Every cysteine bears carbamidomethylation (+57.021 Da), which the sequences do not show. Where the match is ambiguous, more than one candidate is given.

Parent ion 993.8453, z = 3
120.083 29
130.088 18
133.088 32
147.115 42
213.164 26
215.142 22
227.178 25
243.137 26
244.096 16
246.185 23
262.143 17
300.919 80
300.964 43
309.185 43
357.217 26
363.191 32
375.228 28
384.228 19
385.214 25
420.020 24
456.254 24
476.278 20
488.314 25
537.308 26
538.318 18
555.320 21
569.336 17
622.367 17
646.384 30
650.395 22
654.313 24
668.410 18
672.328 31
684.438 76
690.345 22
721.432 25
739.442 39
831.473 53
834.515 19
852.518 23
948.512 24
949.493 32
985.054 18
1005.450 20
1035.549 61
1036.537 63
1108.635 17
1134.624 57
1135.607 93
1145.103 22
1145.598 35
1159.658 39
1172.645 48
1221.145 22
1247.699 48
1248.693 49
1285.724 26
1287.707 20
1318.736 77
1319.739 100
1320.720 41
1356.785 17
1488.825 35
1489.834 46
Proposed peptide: IESTTGTPAM(ox)EVFDQAINNIM(ox)PVLEVK
Confidence: 90%
Modifications: oxidation on M10 and oxidation on M21
Molecular formula: C129H211N31O45S2
Theoretical neutral mass: 2978.4617 Da
Error: +17.6 ppm
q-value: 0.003
Organism: Brochothrix thermosphacta
Observed mass: 2978.514 Da
Stretches of unproven order: I1-E2, S3-T7, P8-Q15, N18-I20, P22-V23
Peak annotations: 147.115 is y1; 246.185 is y2; 375.228 is y3; 488.314 is y4; 684.438 is y6; 831.473 is y7; 1172.645 is y10; 1285.724 is y11; 1356.785 is y12; 1145.598 is y20++; 243.137 is b2; 690.345 is b7; 130.088 is y1-NH3; 357.217 is y3-H2O; 672.328 is b7-H2O; 215.142 is a2; 120.083 is imm F

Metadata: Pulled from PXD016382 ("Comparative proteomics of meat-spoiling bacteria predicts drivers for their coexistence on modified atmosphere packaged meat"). Sample conditions: material: bacterial cells; medium: meat simulation medium; time: exponential growth phase. The protease here was trypsin. Instrument: Q Exactive HF-X (fragmentation by HCD).